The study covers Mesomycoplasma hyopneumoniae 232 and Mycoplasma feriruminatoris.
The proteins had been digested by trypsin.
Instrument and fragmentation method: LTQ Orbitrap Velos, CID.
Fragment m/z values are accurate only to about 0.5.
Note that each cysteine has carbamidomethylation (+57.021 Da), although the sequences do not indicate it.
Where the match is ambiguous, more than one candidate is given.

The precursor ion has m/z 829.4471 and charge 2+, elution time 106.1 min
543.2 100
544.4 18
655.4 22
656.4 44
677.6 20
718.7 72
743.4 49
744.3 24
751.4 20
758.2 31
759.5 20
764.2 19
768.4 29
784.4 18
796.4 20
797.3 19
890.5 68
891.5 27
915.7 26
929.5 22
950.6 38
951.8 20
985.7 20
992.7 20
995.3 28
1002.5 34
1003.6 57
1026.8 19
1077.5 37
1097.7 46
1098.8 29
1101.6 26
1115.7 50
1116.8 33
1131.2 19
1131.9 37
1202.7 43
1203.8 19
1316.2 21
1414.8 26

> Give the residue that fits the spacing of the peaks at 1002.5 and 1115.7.
Delta = 113.2; match: leucine or isoleucine (L/I) (residue mass 113.1).

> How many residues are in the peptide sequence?
It contains 15 residues.

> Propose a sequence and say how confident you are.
{"NLDIAQLFSLPSDPK": "high, 99%"}

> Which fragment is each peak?
y5 = 543.2 | y6 +L = 656.4 | y7 +S = 743.4 | y8 +F = 890.5 | y9 +L = 1003.6 | y10 +Q = 1131.9 | y11 +A = 1202.7 | b6 = 655.4 | b7 +L = 768.4 | b8 +F = 915.7 | b9 +S = 1002.5 | b10 +L = 1115.7 | b13 +PSD = 1414.8 | b7-NH3 = 751.4 | b10-H2O = 1097.7 | y9-H2O or b9-NH3 = 985.7 | y5 iso1 = 544.4 | y7 iso1 = 744.3 | y8 iso1 = 891.5 | b10-H2O iso1 = 1098.8 | b10 iso1 = 1116.8 | y11 iso1 = 1203.8

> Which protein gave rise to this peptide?
Lppt protein (mhp384, Q600S0, Mesomycoplasma hyopneumoniae), residues 322 to 336.